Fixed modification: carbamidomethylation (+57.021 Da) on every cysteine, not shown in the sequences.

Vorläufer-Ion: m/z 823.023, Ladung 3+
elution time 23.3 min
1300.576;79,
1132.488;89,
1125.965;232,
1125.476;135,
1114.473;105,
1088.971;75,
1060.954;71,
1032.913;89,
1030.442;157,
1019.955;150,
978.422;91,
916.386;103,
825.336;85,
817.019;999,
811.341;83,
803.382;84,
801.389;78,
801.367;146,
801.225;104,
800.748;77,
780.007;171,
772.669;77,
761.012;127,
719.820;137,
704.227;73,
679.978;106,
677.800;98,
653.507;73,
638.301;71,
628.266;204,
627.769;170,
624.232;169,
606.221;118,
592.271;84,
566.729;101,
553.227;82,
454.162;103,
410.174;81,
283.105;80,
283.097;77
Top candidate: EGNEGHDLYVVSHNDYYAGEAK (0.90)
Modifications: none | Formula: C107H151N29O39 | Explained intensity: 55% | Bonds covered: 10 of 21 | Precursor neutral mass: 2466.047 Da | Residues whose order the peaks leave open: E1-H6, D7-V10, Y17-G19, A21-K22
Fragment ions:
283.105  b3-H2O
454.162  internal-SHND
606.221  b6-H2O
624.232  b6
627.769  y11²⁺
628.266  y11²⁺ isotope
638.301  y6
801.367  y7
817.019  p-H2O³⁺
825.336  b15-NH3²⁺
916.386  y8
1030.442  y9
1060.954  b19²⁺
1114.473  b10
1125.476  b20²⁺
1132.488  y20-NH3²⁺
1300.576  b12

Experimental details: Conditions of this sample: organism: Macaca fascicularis; material: sperm. enzyme=trypsin. The data come from timsTOF Pro.